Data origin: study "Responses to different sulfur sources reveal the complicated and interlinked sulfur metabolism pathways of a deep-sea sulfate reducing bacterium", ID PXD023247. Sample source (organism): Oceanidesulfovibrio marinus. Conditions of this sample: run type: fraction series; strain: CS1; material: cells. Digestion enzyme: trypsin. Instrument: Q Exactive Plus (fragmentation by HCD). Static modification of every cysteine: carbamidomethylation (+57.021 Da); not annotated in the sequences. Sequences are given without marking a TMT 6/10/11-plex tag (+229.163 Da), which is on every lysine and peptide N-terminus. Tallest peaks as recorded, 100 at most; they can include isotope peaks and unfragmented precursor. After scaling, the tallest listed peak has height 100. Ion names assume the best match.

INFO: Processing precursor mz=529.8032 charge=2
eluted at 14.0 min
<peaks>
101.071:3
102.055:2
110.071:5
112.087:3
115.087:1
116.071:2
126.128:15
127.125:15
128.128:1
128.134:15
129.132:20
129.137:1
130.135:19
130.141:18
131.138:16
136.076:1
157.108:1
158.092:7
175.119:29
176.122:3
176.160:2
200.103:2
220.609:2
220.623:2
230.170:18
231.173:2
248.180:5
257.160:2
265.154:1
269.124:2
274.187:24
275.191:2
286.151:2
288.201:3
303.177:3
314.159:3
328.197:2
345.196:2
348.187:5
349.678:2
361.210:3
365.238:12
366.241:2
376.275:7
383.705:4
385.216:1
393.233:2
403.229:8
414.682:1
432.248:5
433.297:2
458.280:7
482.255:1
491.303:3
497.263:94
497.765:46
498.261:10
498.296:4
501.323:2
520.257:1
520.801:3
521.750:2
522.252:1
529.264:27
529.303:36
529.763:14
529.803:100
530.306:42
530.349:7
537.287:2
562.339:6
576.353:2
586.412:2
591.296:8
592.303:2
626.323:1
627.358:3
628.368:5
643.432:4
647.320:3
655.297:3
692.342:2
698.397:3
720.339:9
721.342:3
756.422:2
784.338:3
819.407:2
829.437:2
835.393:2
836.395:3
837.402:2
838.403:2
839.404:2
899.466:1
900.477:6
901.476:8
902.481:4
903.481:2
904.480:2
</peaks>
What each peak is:
y1 +R 175.119
y2 +Q 303.177
y5 +PVQ 627.358
y6 +A 698.397
b1 +M 361.210
b2 +A 432.248
b4 +PV 628.368
b5 +Q 756.422
y1-H2O 157.108
y1-NH3 158.092
y2-NH3 286.151
precursor-H2O^2 520.801
precursor^2 529.803
immonium Q 101.071
immonium R-NH3 112.087
whole tag 230.170
tag reporter 126.128
tag reporter 127.125
tag reporter 128.128
tag reporter 128.134
tag reporter 129.132
tag reporter 129.137
tag reporter 130.135
tag reporter 130.141
tag reporter 131.138
y1+i 176.122
whole tag+i 231.173
precursor^2+i 530.306
Proposed peptide: MAPVQQR, 0.95
Chemical formula: C42[13C]4H80N13[15N]O12S
Calculated monoisotopic mass: 1057.5905 Da
Error: +1.2 ppm
Share of listed intensity explained: 44%
Bonds covered: 5 of 6
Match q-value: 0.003
Observed mass: 1057.592 Da
Specificity: one end was not made by the enzyme
Order taken from the database: P3-V4